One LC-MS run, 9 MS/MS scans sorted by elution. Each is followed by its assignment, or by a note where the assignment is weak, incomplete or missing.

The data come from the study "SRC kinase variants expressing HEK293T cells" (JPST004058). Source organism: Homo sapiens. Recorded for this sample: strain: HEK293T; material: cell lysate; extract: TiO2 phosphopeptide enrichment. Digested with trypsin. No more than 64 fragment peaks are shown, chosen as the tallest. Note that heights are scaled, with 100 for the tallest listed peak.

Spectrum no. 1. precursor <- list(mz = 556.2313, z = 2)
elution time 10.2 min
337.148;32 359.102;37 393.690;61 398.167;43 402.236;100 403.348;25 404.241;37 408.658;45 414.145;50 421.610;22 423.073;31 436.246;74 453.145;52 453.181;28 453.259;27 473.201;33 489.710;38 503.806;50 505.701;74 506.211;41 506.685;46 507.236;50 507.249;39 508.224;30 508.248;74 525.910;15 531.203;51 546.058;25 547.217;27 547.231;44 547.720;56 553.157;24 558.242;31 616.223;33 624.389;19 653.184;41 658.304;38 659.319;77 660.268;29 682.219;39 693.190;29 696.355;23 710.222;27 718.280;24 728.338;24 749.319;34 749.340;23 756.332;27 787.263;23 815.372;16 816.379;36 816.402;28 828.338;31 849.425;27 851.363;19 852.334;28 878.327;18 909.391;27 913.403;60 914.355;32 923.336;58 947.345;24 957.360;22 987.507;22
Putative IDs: {"TPSS(+79.97)PC(+57.02)PASK": "fairly high"}
Molecular formula: C42H71N12O19PS; Protein match: Inner centromere protein (INCENP, Q9NQS7); Protein positions: 478-487; Observed mass: 1110.448 Da; Order not shown by the fragments: P2-S4, P5-C6, P7-A8, S9-K10
Ion assignments:
402.24  y4
453.15  b4
505.70  y9++
507.24  prec-H3PO4++
547.22  prec-H2O++
547.72  prec-NH3++
659.32  y6
710.22  b6
728.34  y7-H3PO4
815.37  y8-H3PO4
878.33  b8
947.35  b9-H2O

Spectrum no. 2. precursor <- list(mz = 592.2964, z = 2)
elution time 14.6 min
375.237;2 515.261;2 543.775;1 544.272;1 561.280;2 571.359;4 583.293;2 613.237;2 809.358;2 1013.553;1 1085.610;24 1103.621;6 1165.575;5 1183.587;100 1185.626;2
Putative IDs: {"TTSRS(+79.97)PVLSR": "low", "TTS(+79.97)RSPVLSR": "very low"}
Positional isomers that this scan does not fully resolve.
Observed mass: 1182.578 Da
Ion assignments (top candidate):
375.24  y3
515.26  b5-H3PO4
571.36  y5
583.29  prec-H2O++
613.24  b5
809.36  b7
1183.59  prec

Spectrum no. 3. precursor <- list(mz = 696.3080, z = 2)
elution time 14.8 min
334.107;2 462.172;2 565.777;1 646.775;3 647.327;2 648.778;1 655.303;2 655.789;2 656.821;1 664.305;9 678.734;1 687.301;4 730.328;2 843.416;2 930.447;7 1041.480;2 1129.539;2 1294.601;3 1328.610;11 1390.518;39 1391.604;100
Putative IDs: {"DM(+15.99)AQSIY(+79.97)RPSK": "medium", "DM(+15.99)AQSIYRPS(+79.97)K": "very low"}
Positional isomers that this scan does not fully resolve.
Protein match: SNW domain-containing protein 1 (SNW1, Q13573); Protein positions: 442-452; Observed mass: 1390.601 Da
Ion assignments (top candidate):
334.11  b3
462.17  b4
647.33  prec-H3PO4++
664.31  prec-CH4SO++
687.30  prec-H2O++
730.33  y5
843.42  y6
930.45  y7
1041.48  y8-NH3
1129.54  y9
1391.60  prec

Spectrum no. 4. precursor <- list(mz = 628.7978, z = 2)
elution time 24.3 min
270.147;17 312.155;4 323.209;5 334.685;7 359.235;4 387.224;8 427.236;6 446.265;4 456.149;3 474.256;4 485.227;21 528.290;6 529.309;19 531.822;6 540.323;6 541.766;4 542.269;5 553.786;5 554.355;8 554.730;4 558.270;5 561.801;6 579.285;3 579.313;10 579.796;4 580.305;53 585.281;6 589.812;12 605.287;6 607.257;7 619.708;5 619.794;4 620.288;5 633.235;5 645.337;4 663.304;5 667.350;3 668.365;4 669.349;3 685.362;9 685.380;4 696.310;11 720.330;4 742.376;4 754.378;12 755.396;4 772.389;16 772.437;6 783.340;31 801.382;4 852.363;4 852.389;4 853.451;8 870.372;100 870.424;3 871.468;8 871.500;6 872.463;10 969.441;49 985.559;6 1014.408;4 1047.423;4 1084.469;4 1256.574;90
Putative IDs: {"SSLVSSS(+79.97)PASVR": "high"}
Molecular formula: C48H86N15O22P; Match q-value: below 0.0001; Protein match: Lebercilin (LCA5, Q86VQ0); Protein positions: 36-47; Observed mass: 1255.581 Da; Order not shown by the fragments: P8-R12
Ion assignments:
270.15  b3-H2O
387.22  b4
474.26  b5
485.23  y9++
529.31  y5
541.77  y10++
542.27  y10++ isotope
585.28  y11++
619.79  prec-H2O++
620.29  prec-NH3++
685.36  y7-H3PO4
696.31  y6
772.39  y8-H3PO4
783.34  y7
852.36  y8-H2O
870.37  y8
871.47  y9-H3PO4
969.44  y9

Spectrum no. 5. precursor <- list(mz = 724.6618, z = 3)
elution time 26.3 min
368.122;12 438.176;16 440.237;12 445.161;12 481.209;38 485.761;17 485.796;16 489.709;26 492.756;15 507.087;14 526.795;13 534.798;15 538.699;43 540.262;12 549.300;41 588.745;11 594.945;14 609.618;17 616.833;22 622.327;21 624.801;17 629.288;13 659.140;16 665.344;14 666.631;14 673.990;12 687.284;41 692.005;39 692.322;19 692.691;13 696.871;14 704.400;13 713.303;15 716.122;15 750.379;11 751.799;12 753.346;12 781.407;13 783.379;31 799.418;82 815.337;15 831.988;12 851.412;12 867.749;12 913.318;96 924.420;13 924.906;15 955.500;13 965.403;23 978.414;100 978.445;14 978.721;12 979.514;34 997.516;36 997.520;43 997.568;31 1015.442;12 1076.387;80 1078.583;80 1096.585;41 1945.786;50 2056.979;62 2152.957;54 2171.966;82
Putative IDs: {"LLKEGEEPTVYS(+79.97)DEEEPK": "fairly high"}
Molecular formula: C91H143N20O39P; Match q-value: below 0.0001; Protein match: Membrane-associated progesterone receptor component 1 (PGRMC1, O00264); Protein positions: 170-187; Observed mass: 2170.964 Da; Order not shown by the fragments: K3-E6, P8-T9, S12-K18
Ion assignments:
489.71  y8-H3PO4++
538.70  y8++
687.28  y11++
692.01  prec-H3PO4+++
751.80  y12++
781.41  b7-H2O
799.42  b7
815.34  y7-H3PO4
851.41  b15-H3PO4++
913.32  y7
924.42  y16-H3PO4++
978.41  y8-H3PO4
979.51  b9-H2O
997.52  b9
1076.39  y8
1078.58  b10-H2O
1096.59  b10
1945.79  y16
2171.97  prec

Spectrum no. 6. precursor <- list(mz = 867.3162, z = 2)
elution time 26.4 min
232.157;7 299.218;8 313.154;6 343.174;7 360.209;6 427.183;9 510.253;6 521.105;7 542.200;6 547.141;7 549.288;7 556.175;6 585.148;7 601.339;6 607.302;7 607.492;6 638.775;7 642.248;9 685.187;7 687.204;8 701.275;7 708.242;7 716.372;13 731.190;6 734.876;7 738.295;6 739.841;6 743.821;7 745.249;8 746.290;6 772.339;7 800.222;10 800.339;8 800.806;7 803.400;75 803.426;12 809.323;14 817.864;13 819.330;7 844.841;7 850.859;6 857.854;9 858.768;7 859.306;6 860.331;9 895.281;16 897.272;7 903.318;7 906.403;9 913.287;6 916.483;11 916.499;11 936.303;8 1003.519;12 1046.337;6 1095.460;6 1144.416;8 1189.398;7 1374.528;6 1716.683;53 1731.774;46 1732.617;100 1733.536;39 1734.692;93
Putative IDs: {"FFC(+57.02)SSDSTDC(+57.02)VS(+79.97)NK": "low"}
Observed mass: 1732.618 Da
Ion assignments:
427.18  a3
542.20  b4
903.32  y7
1189.40  b10-H2O

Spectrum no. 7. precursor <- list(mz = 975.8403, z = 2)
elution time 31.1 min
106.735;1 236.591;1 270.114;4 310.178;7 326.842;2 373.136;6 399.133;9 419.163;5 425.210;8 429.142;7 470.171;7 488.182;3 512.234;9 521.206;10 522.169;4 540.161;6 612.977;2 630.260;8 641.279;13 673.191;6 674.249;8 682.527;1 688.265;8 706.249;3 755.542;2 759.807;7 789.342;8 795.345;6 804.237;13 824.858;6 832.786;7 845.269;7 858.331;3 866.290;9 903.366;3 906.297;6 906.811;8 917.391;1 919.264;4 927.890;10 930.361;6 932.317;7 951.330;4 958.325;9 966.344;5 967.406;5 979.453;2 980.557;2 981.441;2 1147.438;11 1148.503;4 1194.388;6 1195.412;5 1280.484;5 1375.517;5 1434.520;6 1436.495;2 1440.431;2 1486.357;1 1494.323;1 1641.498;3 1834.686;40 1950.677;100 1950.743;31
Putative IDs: {"MADTSS(+79.97)MDEDFESDYK": "low", "MADTS(+79.97)SMDEDFESDYK": "low"}
Positional isomers that this scan does not fully resolve.
Protein match: Ubiquitin carboxyl-terminal hydrolase 32 (USP32, Q8NFA0); Protein positions: 1583-1598; Observed mass: 1949.666 Da
Ion assignments (top candidate):
310.18  y2
419.16  b4
425.21  y3
488.18  b5-H2O
512.23  y4
641.28  y5
673.19  b6
674.25  y11-H3PO4++
706.25  b7-H3PO4
804.24  b7
866.29  y14-NH3++
903.37  y7
919.26  b8
1147.44  y9
1434.52  y12-H3PO4
1641.50  b14
1950.68  prec

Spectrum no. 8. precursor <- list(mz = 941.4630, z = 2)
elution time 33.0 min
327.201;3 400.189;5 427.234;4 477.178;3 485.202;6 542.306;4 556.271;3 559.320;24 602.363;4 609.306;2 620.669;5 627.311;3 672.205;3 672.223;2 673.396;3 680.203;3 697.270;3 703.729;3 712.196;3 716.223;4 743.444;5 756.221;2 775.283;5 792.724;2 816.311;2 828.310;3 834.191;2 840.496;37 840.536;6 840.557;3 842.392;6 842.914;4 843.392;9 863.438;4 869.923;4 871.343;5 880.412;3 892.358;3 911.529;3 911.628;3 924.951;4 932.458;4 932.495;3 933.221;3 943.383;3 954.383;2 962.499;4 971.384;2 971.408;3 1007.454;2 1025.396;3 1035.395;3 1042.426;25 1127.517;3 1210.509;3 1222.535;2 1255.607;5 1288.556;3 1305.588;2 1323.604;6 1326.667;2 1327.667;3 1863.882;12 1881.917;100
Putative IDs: {"VVQNDAY(+79.97)TAPALPSSIR": "high"}
Molecular formula: C79H129N22O29P; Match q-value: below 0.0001; Protein match: Polymerase delta-interacting protein 3 (POLDIP3, Q9BY77); Protein positions: 230-246; Observed mass: 1880.911 Da; Order not shown by the fragments: N4-D5, Y7-T8, P13-R17
Ion assignments:
327.20  b3
556.27  b5
559.32  y5
609.31  b6-H2O
627.31  b6
743.44  y7
840.50  y8
842.39  y15++
911.53  y9
932.46  prec-H2O++
971.38  b8
1025.40  b9-NH3
1042.43  b9
1210.51  b11
1255.61  y11
1305.59  b12-H2O
1323.60  b12
1326.67  y12
1327.67  y12 isotope
1881.92  prec

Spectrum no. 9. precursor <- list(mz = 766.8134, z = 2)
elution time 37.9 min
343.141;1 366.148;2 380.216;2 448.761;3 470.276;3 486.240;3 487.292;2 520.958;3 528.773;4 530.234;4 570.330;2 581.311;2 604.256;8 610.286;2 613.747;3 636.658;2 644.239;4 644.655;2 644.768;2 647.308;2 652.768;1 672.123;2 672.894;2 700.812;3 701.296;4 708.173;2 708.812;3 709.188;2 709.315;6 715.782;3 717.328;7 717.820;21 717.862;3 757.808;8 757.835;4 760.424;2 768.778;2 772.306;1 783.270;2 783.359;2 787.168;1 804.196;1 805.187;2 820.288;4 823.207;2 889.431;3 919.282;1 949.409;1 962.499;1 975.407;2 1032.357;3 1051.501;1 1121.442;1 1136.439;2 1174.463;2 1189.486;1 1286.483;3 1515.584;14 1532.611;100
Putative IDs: {"SSPSTGSLDS(+79.97)GNESK": "very low", "SSPSTGSLDSGNES(+79.97)K": "very low"}
Positional isomers that this scan does not fully resolve.
Observed mass: 1531.612 Da
Ion assignments (top candidate):
604.26  b7
717.33  b8
717.82  prec-H3PO4++
757.81  prec-H2O++
1174.46  y11
1532.61  prec